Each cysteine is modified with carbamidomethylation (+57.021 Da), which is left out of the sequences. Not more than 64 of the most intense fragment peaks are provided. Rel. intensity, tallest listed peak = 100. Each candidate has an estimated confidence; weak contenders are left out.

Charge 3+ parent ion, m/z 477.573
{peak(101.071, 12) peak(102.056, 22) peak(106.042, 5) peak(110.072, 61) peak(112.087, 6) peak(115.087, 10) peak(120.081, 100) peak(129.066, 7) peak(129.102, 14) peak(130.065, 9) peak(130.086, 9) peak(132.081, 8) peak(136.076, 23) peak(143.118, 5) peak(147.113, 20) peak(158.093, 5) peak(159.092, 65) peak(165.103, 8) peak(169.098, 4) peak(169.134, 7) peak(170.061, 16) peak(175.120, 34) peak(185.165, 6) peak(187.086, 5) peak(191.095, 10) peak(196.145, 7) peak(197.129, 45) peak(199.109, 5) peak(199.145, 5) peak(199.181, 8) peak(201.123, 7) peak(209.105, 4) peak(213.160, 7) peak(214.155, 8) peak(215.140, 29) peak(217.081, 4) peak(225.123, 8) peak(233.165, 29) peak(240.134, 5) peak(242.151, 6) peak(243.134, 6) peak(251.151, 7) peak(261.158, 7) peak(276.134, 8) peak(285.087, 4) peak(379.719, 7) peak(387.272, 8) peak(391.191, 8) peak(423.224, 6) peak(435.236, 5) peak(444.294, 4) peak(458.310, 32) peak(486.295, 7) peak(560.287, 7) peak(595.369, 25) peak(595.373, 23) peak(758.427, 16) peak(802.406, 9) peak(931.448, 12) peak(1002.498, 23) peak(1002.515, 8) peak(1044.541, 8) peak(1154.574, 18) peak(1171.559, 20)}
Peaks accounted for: y(1)+ +R at 175.120, y(3)+ +LV at 387.272, y(4)+ +A at 458.310, y(5)+ +H at 595.369, y(6)+ +Y at 758.427, y(6)++ at 379.719, y(8)+ +DE at 1002.498, b(2)+ +EL at 243.134, y(1)-NH3+ at 158.093, y(7)-H2O++ at 435.236, y(9)-NH3+ at 1171.559, b(2)-H2O+ at 225.123, a(1)+ at 102.056, a(2)+ at 215.140, int. LV-CO at 185.165, int. HA at 209.105, int. LV at 213.160, H immonium at 110.072, R-NH3 immonium at 112.087, Y immonium at 136.076, W immonium at 159.092
Rank 1: ELWDEYHALVR
Confidence in the match: 0.99
Modified residues: none
Calculated mass: 1429.6990 Da
Organism: Streptomyces rimosus
Precursor neutral mass: 1429.697 Da
Order not shown by the fragments: E1-L2, D4-E5, L9-V10

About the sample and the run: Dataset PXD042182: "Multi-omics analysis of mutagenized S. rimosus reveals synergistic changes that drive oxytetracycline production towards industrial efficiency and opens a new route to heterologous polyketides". In terms of species, the sample is from Streptomyces rimosus subsp. rimosus. The sample: material: cells. The protease here was trypsin. MS instrument: Q Exactive HF. Processing: isotope clusters collapsed and converted to charge 1; other peaks left as measured.